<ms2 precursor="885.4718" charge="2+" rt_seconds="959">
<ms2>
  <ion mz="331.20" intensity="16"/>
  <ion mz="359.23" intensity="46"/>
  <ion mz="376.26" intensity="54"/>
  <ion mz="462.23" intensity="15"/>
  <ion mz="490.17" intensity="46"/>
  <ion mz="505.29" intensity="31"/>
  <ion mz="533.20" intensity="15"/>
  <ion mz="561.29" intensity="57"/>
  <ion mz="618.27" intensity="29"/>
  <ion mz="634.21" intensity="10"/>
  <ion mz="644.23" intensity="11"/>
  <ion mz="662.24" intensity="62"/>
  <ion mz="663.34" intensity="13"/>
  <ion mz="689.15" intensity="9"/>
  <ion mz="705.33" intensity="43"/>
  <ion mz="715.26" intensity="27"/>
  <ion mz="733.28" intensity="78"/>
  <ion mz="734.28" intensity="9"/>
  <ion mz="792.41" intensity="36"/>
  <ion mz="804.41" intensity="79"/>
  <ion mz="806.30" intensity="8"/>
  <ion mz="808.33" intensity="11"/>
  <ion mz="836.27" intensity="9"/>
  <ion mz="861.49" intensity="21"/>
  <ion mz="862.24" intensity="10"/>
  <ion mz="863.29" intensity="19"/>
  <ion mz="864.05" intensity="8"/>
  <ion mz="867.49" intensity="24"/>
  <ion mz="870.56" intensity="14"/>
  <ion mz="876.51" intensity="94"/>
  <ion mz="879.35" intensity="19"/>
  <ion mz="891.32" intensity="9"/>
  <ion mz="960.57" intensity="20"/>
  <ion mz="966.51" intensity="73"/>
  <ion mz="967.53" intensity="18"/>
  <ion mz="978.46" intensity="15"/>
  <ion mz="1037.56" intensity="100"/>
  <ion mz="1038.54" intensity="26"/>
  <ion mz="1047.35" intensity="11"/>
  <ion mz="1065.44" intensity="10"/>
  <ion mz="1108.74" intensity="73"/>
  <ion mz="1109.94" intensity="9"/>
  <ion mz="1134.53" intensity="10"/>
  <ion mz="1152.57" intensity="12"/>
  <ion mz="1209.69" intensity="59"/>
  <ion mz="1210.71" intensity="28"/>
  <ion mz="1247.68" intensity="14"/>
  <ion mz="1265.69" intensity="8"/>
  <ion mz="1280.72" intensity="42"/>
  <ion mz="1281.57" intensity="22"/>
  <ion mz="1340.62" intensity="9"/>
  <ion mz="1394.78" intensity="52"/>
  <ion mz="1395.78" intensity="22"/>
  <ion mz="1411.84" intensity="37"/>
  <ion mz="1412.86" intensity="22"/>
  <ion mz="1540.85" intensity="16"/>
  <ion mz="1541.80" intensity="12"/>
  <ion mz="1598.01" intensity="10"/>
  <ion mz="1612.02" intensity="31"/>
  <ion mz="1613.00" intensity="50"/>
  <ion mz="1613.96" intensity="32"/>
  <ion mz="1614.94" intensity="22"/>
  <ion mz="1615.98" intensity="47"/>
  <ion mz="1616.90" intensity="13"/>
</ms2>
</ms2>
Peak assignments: y1 at 376.26; y2 at 505.29; y3 at 618.27; y4 at 705.33; y5 at 792.41; y6 at 879.35; y7 at 966.51; y8 at 1037.56; y9 at 1108.74; y10 at 1209.69; y11 at 1280.72; y12 at 1411.84; b1 at 359.23; b2 at 490.17; b3 at 561.29; b4 at 662.24; b5 at 733.28; b6 at 804.41; b7 at 891.32; b8 at 978.46; b9 at 1065.44; b10 at 1152.57; b11 at 1265.69; b12 at 1394.78; y6-H2O at 861.49; b4-H2O at 644.23; b5-H2O at 715.26; b10-H2O at 1134.53; b11-H2O at 1247.68; a1 at 331.20; a2 at 462.23; a3 at 533.20; parent-H2O^2+ at 876.51; b4 isotope at 663.34; b5 isotope at 734.28; y7 isotope at 967.53; y8 isotope at 1038.54; y10 isotope at 1210.71; y11 isotope at 1281.57; b12 isotope at 1395.78; y12 isotope at 1412.86
Top candidate: [+229.1629]-EMATAASSSSLEK[+229.1629] 0.99
Theoretical neutral mass: 1768.9283 Da; Explained intensity: 78%; Backbone bonds with an ion: 12 of 12; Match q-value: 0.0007; Precursor neutral mass: 1768.929 Da

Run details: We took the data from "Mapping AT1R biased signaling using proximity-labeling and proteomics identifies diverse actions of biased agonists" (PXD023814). The sample was taken from Homo sapiens. Sample details: material: cells (streptavidin-enriched proximity-labeled proteins); genotype: doxycycline-inducible AT1R-APEX overexpression; extract: biotin-streptavidin enrichment; method: TMT multiplexed labeling, Orbitrap. Digest: trypsin. Peptides were fragmented with CID. Low-resolution MS/MS; allow 0.5 m/z on fragment masses.